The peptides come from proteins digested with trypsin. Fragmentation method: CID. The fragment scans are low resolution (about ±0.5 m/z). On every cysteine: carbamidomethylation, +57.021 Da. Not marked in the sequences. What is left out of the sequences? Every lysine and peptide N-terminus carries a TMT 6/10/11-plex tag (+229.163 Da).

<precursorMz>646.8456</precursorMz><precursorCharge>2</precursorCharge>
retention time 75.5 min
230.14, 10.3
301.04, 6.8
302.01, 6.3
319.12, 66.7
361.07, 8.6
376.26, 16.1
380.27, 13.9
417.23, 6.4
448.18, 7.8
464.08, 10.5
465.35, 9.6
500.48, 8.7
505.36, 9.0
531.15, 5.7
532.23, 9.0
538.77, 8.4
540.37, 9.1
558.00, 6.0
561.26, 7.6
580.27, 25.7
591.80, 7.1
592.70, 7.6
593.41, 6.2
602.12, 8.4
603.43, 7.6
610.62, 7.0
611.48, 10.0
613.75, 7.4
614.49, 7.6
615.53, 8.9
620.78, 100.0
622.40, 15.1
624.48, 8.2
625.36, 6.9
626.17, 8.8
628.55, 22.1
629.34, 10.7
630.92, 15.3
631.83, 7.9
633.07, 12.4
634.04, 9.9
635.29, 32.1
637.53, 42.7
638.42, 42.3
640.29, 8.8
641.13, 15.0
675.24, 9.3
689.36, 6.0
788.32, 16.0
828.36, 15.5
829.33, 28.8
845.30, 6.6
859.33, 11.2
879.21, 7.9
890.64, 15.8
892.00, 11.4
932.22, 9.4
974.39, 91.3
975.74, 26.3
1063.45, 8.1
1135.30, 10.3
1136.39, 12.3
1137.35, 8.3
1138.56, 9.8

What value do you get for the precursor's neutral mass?
The neutral mass is 1291.677 Da, from (m/z − 1.00728) × 2.

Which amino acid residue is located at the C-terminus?
Arginine, written R.

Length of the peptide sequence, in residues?
It has 10 residues.

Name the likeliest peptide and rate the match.
MSLNIADGSR (99%)

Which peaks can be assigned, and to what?
y3-H2O at 301.04, y3 at 319.12, b1 at 361.07, y4-NH3 at 417.23, b2 at 448.18, y5 at 505.36, b3 at 561.26, parent-H2O^2 at 637.53, b4 at 675.24, b5 at 788.32, y8-NH3 at 828.36, y8 at 845.30, b6 at 859.33, y9 at 932.22, b7 at 974.39